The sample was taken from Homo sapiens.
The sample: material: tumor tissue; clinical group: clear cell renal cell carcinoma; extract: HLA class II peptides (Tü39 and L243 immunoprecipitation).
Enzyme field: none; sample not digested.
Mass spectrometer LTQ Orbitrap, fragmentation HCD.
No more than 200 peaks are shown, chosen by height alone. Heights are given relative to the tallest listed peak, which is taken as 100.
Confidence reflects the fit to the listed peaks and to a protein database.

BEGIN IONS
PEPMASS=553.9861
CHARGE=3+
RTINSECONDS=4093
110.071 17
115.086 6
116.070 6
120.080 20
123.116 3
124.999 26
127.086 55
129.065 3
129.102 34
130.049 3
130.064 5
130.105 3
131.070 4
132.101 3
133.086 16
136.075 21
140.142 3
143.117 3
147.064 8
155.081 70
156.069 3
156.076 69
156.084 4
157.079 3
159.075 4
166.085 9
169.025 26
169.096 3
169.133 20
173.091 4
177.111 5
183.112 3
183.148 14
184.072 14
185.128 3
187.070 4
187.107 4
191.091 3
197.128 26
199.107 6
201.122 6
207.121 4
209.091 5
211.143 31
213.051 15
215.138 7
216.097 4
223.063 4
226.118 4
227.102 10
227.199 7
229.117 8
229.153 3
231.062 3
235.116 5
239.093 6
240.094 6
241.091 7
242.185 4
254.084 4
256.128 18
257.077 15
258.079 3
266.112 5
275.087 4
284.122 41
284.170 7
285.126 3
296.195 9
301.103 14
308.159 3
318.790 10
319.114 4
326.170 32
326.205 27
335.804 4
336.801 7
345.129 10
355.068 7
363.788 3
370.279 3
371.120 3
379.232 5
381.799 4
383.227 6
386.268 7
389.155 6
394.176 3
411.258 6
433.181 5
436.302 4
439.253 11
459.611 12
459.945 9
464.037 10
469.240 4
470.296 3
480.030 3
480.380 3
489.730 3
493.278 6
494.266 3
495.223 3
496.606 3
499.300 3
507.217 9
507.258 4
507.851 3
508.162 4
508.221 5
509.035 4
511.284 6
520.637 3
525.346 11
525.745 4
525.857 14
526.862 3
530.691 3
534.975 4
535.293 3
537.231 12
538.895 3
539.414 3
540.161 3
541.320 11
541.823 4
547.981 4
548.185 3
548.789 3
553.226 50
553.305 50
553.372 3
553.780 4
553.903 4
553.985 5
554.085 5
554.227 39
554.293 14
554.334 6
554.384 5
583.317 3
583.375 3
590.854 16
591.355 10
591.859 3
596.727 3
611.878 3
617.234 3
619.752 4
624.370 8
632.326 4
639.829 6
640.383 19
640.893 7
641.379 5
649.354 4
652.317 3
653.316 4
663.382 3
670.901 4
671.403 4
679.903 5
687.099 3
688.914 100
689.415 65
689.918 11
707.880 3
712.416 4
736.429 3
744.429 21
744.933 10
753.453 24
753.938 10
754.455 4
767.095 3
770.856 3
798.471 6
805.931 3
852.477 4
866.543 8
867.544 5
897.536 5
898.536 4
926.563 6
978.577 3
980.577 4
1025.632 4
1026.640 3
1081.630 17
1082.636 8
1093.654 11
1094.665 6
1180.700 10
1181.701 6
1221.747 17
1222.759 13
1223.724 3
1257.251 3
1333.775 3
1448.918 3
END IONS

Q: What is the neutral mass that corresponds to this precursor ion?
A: From (m/z − 1.00728) × 3 we get 1658.936 Da.

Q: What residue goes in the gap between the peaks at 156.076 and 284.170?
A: The gap is 128.094, which matches lysine (K), residue mass 128.095.

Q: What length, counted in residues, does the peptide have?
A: Peptide length = 15 residues.

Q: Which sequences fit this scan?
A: GPEPVVSQIIDKLKH [very strong, 99%]

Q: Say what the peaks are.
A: immonium H at 110.071; a_2 at 127.086; b_2 at 155.081; y_1 at 156.076; b_2 isotope at 156.084; y_1 isotope at 157.079; int VS-H2O at 169.096; int PV-CO at 169.133; int VS at 187.107; int PV at 197.128; int PE-CO at 199.107; int ID-CO at 201.122; int PE-H2O at 209.091; int SQ at 216.097; int PE at 227.102; int ID at 229.117; int KL at 242.185; a_3 at 256.128; b_3-H2O at 266.112; b_3 at 284.122; y_2 at 284.170; b_3 isotope at 285.126; int PVV at 296.195; int EPV-H2O at 308.159; int EPV at 326.170; int KLK at 370.279; int PVVS at 383.227; y_12+++ at 459.611; y_12+++ isotope at 459.945; int IIDK at 470.296; int PVVSQ at 511.284; y_4 at 525.346; y_14+++ at 534.975; y_9++ at 541.320; y_9++ isotope at 541.823; p-H2O+++ at 547.981; p+++ at 553.985; y_10++ at 590.854; y_10++ isotope at 591.355; y_10++ 2nd isotope at 591.859; int PVVSQI at 624.370; y_12-H2O++ at 679.903; y_12++ at 688.914; y_12++ isotope at 689.415; y_12++ 2nd isotope at 689.918; y_6-NH3 at 736.429; b_14-NH3++ at 744.429; b_14-NH3++ isotope at 744.933; y_6 at 753.453; y_6 isotope at 754.455; y_7 at 866.543; y_7 isotope at 867.544; y_9 at 1081.630; y_9 isotope at 1082.636; y_10 at 1180.700; y_10 isotope at 1181.701